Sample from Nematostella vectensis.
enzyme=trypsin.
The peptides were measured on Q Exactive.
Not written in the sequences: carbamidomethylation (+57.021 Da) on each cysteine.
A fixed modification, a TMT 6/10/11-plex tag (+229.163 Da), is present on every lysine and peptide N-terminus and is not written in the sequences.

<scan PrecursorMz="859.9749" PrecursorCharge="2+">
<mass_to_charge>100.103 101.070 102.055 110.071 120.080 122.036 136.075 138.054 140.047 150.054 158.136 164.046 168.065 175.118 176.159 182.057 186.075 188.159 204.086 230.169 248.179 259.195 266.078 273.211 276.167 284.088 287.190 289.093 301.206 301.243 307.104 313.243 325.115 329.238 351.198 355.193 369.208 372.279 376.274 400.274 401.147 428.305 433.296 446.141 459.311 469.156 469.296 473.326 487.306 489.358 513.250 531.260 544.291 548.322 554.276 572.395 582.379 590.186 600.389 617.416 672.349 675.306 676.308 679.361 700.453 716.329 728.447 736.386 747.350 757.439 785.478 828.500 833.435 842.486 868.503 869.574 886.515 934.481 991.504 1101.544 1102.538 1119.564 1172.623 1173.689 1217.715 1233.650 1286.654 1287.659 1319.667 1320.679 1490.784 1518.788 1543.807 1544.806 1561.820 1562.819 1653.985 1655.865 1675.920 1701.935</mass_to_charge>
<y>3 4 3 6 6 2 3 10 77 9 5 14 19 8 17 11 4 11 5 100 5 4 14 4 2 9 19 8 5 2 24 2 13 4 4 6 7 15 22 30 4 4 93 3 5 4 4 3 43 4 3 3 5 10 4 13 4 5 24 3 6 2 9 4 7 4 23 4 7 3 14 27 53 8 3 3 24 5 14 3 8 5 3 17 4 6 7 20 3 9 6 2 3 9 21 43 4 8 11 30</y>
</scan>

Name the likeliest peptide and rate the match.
{"GLSIQGTPGMDGK": 0.99}

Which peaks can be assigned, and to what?
y(1) = 376.27 | y(2) = 433.30 | y(3) = 548.32 | y(4) = 679.36 | y(5) = 736.39 | y(6) = 833.44 | y(7) = 934.48 | y(8) = 991.50 | y(9) = 1119.56 | y(11) = 1319.67 | b(1) = 287.19 | b(2) = 400.27 | b(3) = 487.31 | b(4) = 600.39 | b(5) = 728.45 | b(7) = 886.52 | b(11) = 1286.65 | y(9)-H2O = 1101.54 | y(9)-NH3 = 1102.54 | b(3)-H2O = 469.30 | b(4)-H2O = 582.38 | b(7)-H2O = 868.50 | a(1) = 259.20 | a(2) = 372.28 | a(3) = 459.31 | a(4) = 572.40 | a(5) = 700.45 | int. PGMD = 401.15 | Q immonium = 101.07 | whole tag = 230.17